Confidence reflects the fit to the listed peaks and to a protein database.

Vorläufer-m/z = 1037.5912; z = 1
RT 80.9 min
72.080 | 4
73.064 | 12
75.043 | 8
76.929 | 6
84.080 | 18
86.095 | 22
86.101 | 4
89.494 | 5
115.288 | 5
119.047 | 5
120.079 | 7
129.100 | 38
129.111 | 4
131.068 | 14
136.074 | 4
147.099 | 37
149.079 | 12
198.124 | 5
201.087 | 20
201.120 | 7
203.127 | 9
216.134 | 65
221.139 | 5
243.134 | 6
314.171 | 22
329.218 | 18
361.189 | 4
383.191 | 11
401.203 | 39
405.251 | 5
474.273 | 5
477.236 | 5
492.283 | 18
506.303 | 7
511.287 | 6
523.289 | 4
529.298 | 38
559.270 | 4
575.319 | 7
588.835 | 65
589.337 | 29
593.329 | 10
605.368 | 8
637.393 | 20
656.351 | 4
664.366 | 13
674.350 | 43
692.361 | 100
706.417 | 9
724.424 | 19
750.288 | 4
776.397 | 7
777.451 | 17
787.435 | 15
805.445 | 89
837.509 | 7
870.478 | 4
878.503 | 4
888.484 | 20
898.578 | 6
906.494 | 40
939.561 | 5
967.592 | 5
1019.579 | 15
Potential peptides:
* AEISKYLTL, probability 99%
Modifications: none
Chemical formula: C48H80N10O15
Matched intensity: 66%
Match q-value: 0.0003
From protein: ADP-ribosylation factor-like protein 5B (ARL5B, Q96KC2)
Order not fixed by the main ion series: A1-E2
Matched peaks:
- 84.080: K-NH3 immonium
- 86.095: L/I immonium
- 136.074: Y immonium
- 198.124: int. SK-H2O
- 201.087: b(2)
- 216.134: int. SK
- 243.134: int. EI
- 314.171: b(3)
- 329.218: int. ISK
- 383.191: b(4)-H2O
- 401.203: b(4)
- 405.251: int. KYL
- 492.283: int. ISKY
- 511.287: b(5)-H2O
- 529.298: b(5)
- 637.393: y(5)
- 664.366: a(6)
- 674.350: b(6)-H2O
- 692.361: b(6)
- 706.417: y(6)-H2O
- 724.424: y(6)
- 777.451: a(7)
- 787.435: b(7)-H2O
- 805.445: b(7)
- 837.509: y(7)
- 878.503: a(8)
- 888.484: b(8)-H2O
- 906.494: b(8)
- 1019.579: precursor-H2O

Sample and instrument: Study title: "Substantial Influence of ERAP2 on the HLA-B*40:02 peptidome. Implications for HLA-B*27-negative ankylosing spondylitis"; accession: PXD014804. Taxon: Homo sapiens. A protease was not used on the sample before the peptides were measured. Instrument and fragmentation method: Q Exactive, HCD.